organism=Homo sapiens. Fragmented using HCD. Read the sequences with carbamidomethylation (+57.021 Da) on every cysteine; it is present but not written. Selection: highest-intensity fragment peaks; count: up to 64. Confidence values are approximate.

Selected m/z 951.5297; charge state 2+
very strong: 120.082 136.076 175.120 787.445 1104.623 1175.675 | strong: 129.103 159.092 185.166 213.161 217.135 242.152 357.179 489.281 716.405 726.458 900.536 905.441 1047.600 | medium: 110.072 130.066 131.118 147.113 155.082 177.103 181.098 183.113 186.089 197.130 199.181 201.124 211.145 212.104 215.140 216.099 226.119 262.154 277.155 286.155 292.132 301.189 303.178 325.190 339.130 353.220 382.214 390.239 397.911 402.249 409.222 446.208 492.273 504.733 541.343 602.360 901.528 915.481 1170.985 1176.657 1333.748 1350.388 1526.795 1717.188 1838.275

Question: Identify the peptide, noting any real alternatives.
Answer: LVLQDSAAGFIANLSVQR
Conf.: 0.99
Other contenders: none in contention

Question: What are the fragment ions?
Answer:
120.08  imm. F
175.12  y1
183.11  internal LS-H2O
185.17  a2
186.09  internal AN
201.12  internal LS
213.16  b2
242.15  internal LQ
286.16  y2-NH3
303.18  y2
357.18  internal LQD
402.25  y3
489.28  y4
602.36  y5
716.41  y6
787.45  y7
900.54  y8
1047.60  y9
1104.62  y10

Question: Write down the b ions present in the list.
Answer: b2.

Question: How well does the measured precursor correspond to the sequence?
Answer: Using the theoretical m/z of 951.5258, one obtains an error of +4.1 ppm.

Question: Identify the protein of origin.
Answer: Prolyl 4-hydroxylase subunit alpha-2 (P4HA2, O15460), residues 103 to 120.